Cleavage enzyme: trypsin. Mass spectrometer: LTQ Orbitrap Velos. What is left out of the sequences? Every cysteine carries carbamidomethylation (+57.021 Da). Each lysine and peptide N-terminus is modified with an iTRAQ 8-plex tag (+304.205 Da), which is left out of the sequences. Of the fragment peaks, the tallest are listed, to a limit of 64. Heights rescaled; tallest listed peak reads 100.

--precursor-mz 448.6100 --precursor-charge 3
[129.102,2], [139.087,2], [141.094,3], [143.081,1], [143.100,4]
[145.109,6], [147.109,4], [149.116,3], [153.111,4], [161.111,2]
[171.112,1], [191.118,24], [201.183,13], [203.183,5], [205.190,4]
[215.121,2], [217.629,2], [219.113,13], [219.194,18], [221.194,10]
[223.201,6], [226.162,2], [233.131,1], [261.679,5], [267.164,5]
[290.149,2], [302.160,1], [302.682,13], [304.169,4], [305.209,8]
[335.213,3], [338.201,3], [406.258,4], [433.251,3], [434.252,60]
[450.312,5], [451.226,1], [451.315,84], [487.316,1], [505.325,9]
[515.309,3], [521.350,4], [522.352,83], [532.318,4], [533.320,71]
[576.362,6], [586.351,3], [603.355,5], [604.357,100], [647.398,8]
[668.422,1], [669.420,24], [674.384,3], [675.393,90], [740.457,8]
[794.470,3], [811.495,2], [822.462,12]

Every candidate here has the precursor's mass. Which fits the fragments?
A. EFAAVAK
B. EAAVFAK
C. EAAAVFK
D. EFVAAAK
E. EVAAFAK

E, which is EVAAFAK.

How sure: 99%
What each peak is: 451.315 is y1, 226.162 is y1++, 522.352 is y2, 261.679 is y2++, 669.420 is y3, 335.213 is y3++, 740.457 is y4, 811.495 is y5, 434.252 is b1, 533.320 is b2, 604.357 is b3, 675.393 is b4, 822.462 is b5, 794.470 is y5-NH3, 515.309 is b2-H2O, 586.351 is b3-H2O, 505.325 is a2, 576.362 is a3, 647.398 is a4, 143.081 is internal AA, 171.112 is internal VA, 191.118 is internal AF-CO, 219.113 is internal AF, 290.149 is internal AAF, 305.209 is whole tag